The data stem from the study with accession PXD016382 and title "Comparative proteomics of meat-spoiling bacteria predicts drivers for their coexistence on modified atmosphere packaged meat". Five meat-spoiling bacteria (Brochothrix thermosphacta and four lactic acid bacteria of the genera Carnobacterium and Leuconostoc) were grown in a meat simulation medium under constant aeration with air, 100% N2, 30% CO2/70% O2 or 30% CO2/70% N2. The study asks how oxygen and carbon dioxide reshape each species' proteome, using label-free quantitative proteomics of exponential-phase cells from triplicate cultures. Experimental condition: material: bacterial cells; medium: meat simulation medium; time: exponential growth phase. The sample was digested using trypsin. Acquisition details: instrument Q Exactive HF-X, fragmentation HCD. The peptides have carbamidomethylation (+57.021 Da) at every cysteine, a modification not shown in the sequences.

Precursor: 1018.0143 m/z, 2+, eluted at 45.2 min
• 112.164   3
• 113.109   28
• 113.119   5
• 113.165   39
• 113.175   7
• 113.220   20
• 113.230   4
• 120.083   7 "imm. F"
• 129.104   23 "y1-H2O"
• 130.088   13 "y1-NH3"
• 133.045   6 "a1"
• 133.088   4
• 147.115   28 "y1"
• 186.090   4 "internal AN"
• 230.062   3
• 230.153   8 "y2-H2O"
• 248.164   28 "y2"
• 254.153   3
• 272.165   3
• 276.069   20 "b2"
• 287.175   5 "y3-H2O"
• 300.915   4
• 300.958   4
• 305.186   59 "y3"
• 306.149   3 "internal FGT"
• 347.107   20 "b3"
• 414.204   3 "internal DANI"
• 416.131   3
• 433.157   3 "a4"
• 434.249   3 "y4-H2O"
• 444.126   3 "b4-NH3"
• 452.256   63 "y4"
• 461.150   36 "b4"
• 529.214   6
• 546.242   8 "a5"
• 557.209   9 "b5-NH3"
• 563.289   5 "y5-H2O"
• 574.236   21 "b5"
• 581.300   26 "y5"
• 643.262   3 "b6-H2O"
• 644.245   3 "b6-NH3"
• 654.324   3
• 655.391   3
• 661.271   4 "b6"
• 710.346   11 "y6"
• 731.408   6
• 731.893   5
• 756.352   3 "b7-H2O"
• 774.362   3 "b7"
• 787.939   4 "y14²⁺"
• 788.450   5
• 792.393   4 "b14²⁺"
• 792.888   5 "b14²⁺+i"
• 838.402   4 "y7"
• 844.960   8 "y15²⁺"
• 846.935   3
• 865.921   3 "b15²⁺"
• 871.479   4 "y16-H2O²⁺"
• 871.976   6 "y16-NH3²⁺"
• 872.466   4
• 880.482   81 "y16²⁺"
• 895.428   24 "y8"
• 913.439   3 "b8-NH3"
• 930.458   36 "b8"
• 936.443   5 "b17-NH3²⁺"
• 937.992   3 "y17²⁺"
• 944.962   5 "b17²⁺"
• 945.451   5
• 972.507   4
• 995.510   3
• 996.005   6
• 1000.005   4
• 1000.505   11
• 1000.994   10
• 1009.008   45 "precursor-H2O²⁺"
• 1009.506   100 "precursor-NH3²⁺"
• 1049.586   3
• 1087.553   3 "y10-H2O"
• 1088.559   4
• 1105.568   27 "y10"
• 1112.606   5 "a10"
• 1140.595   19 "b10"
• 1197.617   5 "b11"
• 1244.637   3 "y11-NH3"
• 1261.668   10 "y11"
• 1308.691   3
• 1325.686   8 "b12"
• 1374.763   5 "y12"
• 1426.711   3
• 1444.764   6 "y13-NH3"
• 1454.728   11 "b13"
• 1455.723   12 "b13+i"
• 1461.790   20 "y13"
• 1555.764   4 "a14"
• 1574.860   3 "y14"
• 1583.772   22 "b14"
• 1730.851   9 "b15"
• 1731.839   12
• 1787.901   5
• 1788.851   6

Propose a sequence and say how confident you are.
CDANISLRPIGQEEFGTK, probability 99%

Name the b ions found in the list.
b2, b3, b4, b5, b6, b7, b8, b10, b11, b12, b13, b14, b15 and b17.

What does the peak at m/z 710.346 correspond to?
It is y6 at m/z 710.346: the last 6 residues (EEFGTK), charge 1+.

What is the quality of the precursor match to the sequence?
The computed m/z is 1017.9993; the error is therefore +14.7 ppm.